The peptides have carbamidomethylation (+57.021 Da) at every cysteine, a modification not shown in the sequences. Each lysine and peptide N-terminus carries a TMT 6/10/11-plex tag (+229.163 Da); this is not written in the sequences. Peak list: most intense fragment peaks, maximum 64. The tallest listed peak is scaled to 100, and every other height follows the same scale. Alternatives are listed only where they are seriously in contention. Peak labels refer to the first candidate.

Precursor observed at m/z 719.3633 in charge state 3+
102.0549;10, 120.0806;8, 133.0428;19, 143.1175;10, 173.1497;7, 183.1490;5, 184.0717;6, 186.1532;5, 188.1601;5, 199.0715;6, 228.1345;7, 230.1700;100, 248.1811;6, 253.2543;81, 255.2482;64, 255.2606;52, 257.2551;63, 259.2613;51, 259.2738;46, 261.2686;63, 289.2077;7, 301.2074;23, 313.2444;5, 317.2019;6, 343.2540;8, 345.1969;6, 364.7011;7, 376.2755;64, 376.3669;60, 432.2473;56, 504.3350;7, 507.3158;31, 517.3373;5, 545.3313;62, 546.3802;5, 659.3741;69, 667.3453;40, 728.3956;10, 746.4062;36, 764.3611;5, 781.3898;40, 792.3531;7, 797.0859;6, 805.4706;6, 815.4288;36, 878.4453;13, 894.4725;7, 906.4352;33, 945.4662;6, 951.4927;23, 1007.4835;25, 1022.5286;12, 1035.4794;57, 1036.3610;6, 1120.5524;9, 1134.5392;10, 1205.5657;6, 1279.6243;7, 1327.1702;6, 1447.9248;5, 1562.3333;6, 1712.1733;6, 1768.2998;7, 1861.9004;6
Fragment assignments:
376.2755  y1 +K
507.3158  y2 +M
667.3453  y3 +C
781.3898  y4 +N
894.4725  y5 +L
951.4927  y6 +G
1022.5286  y7 +A
301.2074  b1 +A
432.2473  b2 +M
545.3313  b3 +L
659.3741  b4 +N
746.4062  b5 +S
906.4352  b6 +C
1035.4794  b7 +E
1134.5392  b8 +V
764.3611  y4-NH3
728.3956  b5-H2O
517.3373  a3
878.4453  a6
1007.4835  a7
228.1345  int. VAG
102.0549  imm(E)
133.0428  imm(C(cam))
230.1700  cleaved tag
ID: AMLNSCEVAGLNCMK (0.99)
Error: +0.8 ppm; Bond coverage: 14 of 14; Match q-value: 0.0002; Precursor neutral mass: 2155.068 Da; Order not shown by the fragments: none

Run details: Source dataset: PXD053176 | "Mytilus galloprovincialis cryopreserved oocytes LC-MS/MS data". Species of origin: Mytilus galloprovincialis. Sample details: material: oocytes; multiplexed conditions: seawater control, DMSO 1.5 M, ethylene glycol 1.5 M, each cryoprotectant with flash freezing or monitored slow freezing; fraction: 6. The proteins underwent trypsin digestion. The peptides were measured on LTQ Orbitrap Elite.